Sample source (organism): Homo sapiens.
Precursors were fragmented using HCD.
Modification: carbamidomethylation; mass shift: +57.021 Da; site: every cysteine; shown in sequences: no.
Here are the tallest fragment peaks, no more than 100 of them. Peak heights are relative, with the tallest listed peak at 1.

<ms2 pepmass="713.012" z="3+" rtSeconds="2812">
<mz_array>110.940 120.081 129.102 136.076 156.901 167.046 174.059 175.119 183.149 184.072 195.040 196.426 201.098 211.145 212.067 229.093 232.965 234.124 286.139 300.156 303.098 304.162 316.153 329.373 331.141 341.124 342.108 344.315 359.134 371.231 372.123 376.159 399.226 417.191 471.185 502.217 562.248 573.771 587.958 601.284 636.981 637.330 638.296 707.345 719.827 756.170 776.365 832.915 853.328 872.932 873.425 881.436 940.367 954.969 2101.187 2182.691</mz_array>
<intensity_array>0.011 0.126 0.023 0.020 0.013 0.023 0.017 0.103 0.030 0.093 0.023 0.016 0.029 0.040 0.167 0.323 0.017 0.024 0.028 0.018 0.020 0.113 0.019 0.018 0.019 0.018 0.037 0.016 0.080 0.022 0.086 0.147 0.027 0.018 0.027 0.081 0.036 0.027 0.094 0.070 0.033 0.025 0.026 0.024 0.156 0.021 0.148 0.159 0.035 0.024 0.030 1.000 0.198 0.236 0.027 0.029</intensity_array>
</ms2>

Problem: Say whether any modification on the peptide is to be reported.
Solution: No, none to report.

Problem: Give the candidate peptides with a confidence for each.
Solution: NNFPLLYEEALRDEEER, 99%

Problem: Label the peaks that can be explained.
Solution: y1 at 175.12, y2 at 304.16, y4 at 562.25, y6++ at 417.19, y9++ at 573.77, y10++ at 638.30, y11++ at 719.83, y12++ at 776.37, y13++ at 832.92, y14++ at 881.44, y14+++ at 587.96, y15++ at 954.97, y15+++ at 636.98, b2 at 229.09, b3 at 376.16, y14-NH3++ at 872.93, b2-NH3 at 212.07, b3-NH3 at 359.13, a2 at 201.10, int(PL-CO) at 183.15, int(PL) at 211.15, imm. F at 120.08, imm. Y at 136.08